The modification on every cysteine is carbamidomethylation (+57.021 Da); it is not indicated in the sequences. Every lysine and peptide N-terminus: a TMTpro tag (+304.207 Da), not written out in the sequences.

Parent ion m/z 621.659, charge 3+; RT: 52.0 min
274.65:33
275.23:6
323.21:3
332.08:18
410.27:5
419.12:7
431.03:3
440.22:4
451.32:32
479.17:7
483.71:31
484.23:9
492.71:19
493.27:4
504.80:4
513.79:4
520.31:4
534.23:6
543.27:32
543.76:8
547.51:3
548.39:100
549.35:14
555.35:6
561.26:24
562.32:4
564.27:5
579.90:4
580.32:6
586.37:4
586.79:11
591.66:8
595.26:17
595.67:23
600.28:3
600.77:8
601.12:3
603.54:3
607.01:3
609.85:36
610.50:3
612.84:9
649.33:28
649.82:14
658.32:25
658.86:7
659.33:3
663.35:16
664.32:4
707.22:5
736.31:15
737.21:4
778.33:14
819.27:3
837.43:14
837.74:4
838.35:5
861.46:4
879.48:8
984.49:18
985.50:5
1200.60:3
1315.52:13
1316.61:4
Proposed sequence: GSGTETFTDDPK
Confidence: very strong, 99%
Close rivals: none
Modifications: only the fixed ones | Chemical formula: C68[13C]14H129N15[15N]4O29 | Theoretical neutral mass: 1861.9555 Da | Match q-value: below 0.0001 | Organism: Streptomyces formicae | Measured neutral mass: 1861.955 Da | Residues the ladder does not order: G1-E5
Fragment matches:
- y2, 548.39
- y2²⁺, 274.65
- y1, 451.32
- b8²⁺, 543.27
- b7-H2O²⁺, 483.71
- b10-H2O²⁺, 649.33
- b10²⁺, 658.32
- b7²⁺, 492.71
- b7, 984.49
- y3²⁺, 332.08
- y3, 663.35
- b5, 736.31
- y4, 778.33
- b6, 837.43
- y2 13C, 549.35
- b10, 1315.52
- y5, 879.48
- b9²⁺, 600.77
- b6²⁺, 419.12
- y7-H2O²⁺, 555.35
- b8-H2O²⁺, 534.23
- b7 13C, 985.50
- b6-H2O²⁺, 410.27
- y7²⁺, 564.27
- y5-H2O, 861.46
- b10 13C, 1316.61
- y3 13C, 664.32
- y5²⁺, 440.22
- b5 13C, 737.21
- y6-H2O²⁺, 504.80
- y6²⁺, 513.79
- b9, 1200.60

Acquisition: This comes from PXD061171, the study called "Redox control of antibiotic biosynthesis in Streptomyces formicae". This sample is of Streptomyces formicae origin. Experimental condition: material: whole-cell biomass; medium: SFM agar; time: 5 days growth. The protein sample was treated with trypsin for digestion. Instrument used: Orbitrap Eclipse. Fragmentation used: CID. Expect fragment mass errors of up to 0.5 m/z.